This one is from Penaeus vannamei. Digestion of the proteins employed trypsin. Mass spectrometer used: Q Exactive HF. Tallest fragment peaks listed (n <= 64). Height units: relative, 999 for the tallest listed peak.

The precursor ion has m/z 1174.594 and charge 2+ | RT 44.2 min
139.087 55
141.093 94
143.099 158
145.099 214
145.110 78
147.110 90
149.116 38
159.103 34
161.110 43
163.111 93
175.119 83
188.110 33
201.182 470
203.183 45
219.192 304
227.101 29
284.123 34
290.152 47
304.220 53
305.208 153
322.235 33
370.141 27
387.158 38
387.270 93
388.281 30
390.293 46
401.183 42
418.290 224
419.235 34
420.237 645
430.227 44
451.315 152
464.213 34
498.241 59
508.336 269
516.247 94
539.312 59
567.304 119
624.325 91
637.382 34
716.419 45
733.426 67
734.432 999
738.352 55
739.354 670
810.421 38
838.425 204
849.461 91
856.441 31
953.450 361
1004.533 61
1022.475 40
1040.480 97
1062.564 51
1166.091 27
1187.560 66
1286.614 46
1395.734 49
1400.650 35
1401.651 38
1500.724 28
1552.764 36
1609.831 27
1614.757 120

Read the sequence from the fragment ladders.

In neutral form, the 2+ precursor at m/z 1174.594 has a mass of 2347.173 Da.

Starting from water plus a proton (19.018), the y series reads from the C-terminus:
y1 451.315: +432.297 = K(+304.21)
y2 508.336: +57.021 = G
y3 637.382: +129.046 = E
y4 734.432: +97.050 = P
y5 849.461: +115.029 = D
y7 1062.564: +213.103 = possibly G + R, or N + V (order not shown)
y 1395.734: +333.170 = an unresolved gap
y 1609.831: +214.097 = possibly D + V (order not shown)
Going from the last y ion to the whole peptide (MH+): 738.35 = an unresolved gap

Stepping through the b ions from the N-terminus, beginning from a proton (1.007):
b1 420.237: +419.230 = D with the terminal +304.21
b2 567.304: +147.067 = F
b3 624.325: +57.021 = G
b4 739.354: +115.029 = D
b5 838.425: +99.071 = V
b6 953.450: +115.025 = possibly D
b7 1040.480: +87.030 = S
b8 1187.560: +147.080 = F
b9 1286.614: +99.054 = V
b10 1400.650: +114.036 = N
b12 1614.757: +214.107 = possibly D + V (order not shown)

Given the precursor mass, the b ion at 1400.650 and the y ion at 849.461 break bonds that are 99.08 apart: V

These singly charged ions give only part of the sequence: [iTRAQ8plex]-DFGDV(115.025 Da)SFVNVDPEGK[iTRAQ8plex].

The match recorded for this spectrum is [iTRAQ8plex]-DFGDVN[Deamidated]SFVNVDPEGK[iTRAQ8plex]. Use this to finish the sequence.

115.025 Da is N[Deamidated], whose residues add up to 115.027.
The peptide's calculated mass is 2347.179 Da.

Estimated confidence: confident
What each peak is:
734.432 y4
739.354 b4
420.237 b1
953.450 b6
508.336 y2
838.425 b5
451.315 y1
1614.757 b12
567.304 b2
1040.480 b7
624.325 b3
849.461 y5
1187.560 b8
539.312 a2
1062.564 y7
1395.734 y10
1286.614 b9
716.419 y4-H2O
1022.475 b7-H2O
810.421 a5
1401.651 b10 isotope
1400.650 b10
637.382 y3
284.123 int. PEG
227.101 int. PE
1609.831 y12
1166.091 precursor-NH3^2